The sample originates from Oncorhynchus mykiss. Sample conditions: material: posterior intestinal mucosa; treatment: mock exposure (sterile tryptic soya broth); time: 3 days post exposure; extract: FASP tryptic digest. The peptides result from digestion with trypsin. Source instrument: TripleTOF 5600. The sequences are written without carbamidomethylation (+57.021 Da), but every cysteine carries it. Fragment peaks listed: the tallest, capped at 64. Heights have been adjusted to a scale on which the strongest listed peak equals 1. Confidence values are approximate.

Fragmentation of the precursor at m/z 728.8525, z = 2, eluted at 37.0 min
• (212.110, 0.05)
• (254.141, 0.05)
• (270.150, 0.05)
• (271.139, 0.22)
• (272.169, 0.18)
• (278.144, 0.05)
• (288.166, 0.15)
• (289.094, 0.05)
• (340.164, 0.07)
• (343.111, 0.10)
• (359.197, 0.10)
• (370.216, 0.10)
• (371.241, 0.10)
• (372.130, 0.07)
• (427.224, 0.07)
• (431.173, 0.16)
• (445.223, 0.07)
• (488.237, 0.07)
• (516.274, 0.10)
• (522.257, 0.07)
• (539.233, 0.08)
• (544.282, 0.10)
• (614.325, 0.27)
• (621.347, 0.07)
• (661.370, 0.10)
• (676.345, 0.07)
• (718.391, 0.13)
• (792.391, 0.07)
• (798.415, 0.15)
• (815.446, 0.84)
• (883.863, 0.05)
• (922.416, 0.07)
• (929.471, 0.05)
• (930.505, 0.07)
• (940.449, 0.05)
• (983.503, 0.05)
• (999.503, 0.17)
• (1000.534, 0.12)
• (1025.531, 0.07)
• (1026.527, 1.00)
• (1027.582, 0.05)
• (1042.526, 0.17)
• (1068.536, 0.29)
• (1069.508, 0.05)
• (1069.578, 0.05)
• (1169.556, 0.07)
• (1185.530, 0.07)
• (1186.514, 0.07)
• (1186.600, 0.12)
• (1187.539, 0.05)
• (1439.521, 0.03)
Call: AAQCPNPPSYVPR, 0.99
Precursor mass error: -1.7 ppm | Explained intensity: 47% | Backbone bonds with an ion: 8 of 12 | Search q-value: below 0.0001 | Measured neutral mass: 1455.690 Da | Order taken from the database: A1-Q3, S9-Y10, P12-R13
Fragment ions: 272.169: y2, 371.241: y3, 621.347: y5, 718.391: y6, 815.446: y7, 929.471: y8, 1026.527: y9, 271.139: b3, 431.173: b4, 1185.530: b11, 798.415: y7-NH3, 1169.556: y10-NH3, 289.094: int QC